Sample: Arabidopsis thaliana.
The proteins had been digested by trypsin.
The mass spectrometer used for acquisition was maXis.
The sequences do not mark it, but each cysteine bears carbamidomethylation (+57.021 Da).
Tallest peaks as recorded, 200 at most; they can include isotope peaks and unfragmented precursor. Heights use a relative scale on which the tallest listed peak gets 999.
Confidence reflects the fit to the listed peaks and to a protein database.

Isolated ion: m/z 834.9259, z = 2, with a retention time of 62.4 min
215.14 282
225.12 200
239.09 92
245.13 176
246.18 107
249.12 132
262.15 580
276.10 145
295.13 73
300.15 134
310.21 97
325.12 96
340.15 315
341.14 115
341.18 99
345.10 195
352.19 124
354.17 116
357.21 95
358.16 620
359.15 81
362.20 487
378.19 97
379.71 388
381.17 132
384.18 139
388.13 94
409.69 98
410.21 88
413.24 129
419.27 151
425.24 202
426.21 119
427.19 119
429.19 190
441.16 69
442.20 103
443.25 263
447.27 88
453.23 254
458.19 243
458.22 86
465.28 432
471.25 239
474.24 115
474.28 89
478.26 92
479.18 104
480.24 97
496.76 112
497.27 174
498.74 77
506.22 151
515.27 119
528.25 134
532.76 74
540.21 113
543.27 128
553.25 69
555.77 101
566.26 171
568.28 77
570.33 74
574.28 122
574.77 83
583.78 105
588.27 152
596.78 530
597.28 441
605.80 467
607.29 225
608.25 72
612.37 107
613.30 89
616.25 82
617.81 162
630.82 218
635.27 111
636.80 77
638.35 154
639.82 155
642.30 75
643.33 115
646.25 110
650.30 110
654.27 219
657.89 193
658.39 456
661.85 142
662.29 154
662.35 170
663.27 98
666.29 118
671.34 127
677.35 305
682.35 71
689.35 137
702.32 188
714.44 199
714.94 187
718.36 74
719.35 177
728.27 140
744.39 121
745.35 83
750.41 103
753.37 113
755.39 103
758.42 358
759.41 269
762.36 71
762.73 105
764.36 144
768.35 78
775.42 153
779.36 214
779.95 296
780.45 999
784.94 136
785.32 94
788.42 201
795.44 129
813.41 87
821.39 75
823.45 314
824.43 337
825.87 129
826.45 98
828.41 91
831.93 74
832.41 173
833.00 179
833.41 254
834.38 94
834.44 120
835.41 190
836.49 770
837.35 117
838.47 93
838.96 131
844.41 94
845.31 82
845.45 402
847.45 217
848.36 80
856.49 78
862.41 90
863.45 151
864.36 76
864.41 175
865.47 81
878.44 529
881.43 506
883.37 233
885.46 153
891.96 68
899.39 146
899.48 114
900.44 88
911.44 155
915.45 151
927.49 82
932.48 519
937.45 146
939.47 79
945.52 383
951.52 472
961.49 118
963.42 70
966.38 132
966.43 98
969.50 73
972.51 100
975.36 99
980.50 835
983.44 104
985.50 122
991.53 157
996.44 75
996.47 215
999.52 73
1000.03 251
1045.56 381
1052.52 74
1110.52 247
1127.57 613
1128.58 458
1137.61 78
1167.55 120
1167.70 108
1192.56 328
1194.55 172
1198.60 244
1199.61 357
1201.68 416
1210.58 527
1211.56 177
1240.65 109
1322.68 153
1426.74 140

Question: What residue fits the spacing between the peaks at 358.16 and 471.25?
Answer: The gap is 113.09, which matches leucine or isoleucine (L/I), residue mass 113.08.

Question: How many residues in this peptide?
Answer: 14 residues long.

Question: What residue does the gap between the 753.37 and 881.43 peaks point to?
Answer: Gap 128.06: glutamine (Q), residue mass 128.06.

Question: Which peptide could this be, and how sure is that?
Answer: ELDIAFVQDYISQK
Reliability: 99%

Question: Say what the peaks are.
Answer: a2 215.14 | b2-H2O 225.12 | int DIA 300.15 | b3-H2O 340.15 | b3 358.16 | y3 362.20 | a4 443.25 | b4-H2O 453.23 | b4 471.25 | y5 638.35 | b6-H2O 671.34 | b6 689.35 | y6 753.37 | b7 788.42 | y7-NH3 864.41 | y7 881.43 | y8 980.50 | y9 1127.57 | y9 isotope 1128.58 | b10 1194.55 | y10 1198.60 | y10 isotope 1199.61 | y12 1426.74

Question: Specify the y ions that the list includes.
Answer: y3, y5, y6, y7, y8, y9, y10 and y12.